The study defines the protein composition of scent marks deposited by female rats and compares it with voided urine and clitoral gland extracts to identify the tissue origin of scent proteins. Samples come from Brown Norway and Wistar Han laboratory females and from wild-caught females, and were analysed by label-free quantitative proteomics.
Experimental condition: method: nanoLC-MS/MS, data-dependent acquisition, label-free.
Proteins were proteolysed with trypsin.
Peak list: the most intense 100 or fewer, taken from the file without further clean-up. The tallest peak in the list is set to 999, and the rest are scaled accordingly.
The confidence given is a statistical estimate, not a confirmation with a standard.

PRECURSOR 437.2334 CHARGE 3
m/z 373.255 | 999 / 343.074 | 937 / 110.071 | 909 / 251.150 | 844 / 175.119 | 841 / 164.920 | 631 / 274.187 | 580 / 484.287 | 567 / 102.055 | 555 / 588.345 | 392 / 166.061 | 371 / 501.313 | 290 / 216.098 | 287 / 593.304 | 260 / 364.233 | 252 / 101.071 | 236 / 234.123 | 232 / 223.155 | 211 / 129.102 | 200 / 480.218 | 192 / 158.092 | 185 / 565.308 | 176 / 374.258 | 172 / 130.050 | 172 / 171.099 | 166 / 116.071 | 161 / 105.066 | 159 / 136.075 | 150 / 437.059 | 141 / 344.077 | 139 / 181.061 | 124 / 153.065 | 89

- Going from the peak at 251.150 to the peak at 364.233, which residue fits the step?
  Subtraction gives 113.083, which matches the residue mass of leucine or isoleucine (L/I) (113.084).

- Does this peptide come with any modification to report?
  No modification to report.

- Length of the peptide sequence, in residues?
  12 residues.

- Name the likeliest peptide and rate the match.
  * IHLDGGESQVVR (confidence 99%)

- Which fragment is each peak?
  101.071 (immonium Q); 102.055 (immonium E); 110.071 (immonium H); 158.092 (y1-NH3); 175.119 (y1); 216.098 (internal SQ); 223.155 (a2); 251.150 (b2); 274.187 (y2); 364.233 (b3); 373.255 (y3); 374.258 (y3 13C); 484.287 (y4-NH3); 501.313 (y4); 565.308 (a6); 588.345 (y5); 593.304 (b6)

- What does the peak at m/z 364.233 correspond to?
  The peak at m/z 364.233 comes from b3, that is, the first 3 residues (IHL), charge 1+.